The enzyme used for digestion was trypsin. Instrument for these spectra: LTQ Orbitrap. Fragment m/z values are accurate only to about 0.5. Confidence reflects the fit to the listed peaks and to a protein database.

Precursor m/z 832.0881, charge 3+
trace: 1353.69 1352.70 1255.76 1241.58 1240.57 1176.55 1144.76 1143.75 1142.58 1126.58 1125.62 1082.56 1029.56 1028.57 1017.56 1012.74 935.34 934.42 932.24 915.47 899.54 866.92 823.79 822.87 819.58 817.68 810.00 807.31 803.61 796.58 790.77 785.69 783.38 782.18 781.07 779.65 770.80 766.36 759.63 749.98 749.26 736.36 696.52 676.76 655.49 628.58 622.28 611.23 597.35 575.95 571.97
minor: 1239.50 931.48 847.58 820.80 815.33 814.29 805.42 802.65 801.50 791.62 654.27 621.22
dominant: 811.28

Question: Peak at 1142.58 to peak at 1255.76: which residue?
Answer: Gap 113.18: leucine or isoleucine (L/I), residue mass 113.08.

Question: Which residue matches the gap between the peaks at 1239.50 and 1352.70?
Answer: The difference is 113.20, which corresponds to leucine or isoleucine (L/I), residue mass 113.08.

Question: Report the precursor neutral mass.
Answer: 2493.242 Da; that is (m/z − 1.00728) times 3.

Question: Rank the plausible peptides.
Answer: [Gln->pyro-Glu]-QPQQRPTDM[Oxidation]SALNNLFGPQKPK
How sure: 99%

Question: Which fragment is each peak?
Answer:
597.35: y5
621.22: b5
622.28: b5 isotope
654.27: y6
781.07: y14(2+)
801.50: y7
802.65: y7 isotope
934.42: b8
935.34: b8 isotope
1028.57: y9
1029.56: y9 isotope
1142.58: y10
1239.50: b11
1240.57: b11 isotope
1255.76: y11
1352.70: b12

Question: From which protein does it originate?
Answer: SCY1-like protein 2 (Scyl2, Q8CFE4), residues 829 to 850.